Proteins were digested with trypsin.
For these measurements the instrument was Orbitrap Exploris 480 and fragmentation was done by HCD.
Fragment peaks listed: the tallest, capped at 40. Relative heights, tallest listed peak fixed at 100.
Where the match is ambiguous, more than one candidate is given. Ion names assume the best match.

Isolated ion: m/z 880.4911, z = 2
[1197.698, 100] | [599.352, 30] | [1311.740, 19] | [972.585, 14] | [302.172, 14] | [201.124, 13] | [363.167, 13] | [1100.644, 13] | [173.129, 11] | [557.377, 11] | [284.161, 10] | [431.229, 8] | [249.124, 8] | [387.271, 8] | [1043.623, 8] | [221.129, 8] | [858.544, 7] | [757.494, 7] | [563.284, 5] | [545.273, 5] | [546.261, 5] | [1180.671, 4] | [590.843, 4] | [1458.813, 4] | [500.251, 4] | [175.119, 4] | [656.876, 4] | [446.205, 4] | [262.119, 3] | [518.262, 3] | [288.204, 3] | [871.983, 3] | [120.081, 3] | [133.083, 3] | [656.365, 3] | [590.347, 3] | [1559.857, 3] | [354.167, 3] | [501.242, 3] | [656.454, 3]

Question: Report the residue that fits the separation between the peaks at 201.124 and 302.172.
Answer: The peaks are 101.048 apart, matching threonine (T) with residue mass 101.048.

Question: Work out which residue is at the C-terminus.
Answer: R, that is, arginine.

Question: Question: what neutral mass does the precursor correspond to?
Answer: A neutral mass of 1758.968 Da follows from (m/z − 1.00728) × 2.

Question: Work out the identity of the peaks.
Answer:
mz,ion
175.119,y1
288.204,y2
387.271,y3
557.377,y5
757.494,y7
858.544,y8
972.585,y9
1043.623,y10
1100.644,y11
1197.698,y12
599.352,y12^2
1311.740,y13
1458.813,y14
1559.857,y15
201.124,b2
302.172,b3
563.284,b5
1180.671,y12-NH3
590.347,y12-H2O^2
590.843,y12-NH3^2
284.161,b3-H2O
431.229,b4-H2O
545.273,b5-H2O
546.261,b5-NH3
173.129,a2
871.983,p-NH3^2
221.129,int(TF-CO)
249.124,int(TF)
262.119,int(FN)
363.167,int(TFN)
120.081,imm F

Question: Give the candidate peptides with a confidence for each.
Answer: TVTFNPGANTTVGIVIR
Confidence: confident, 99%
Could also be: n/a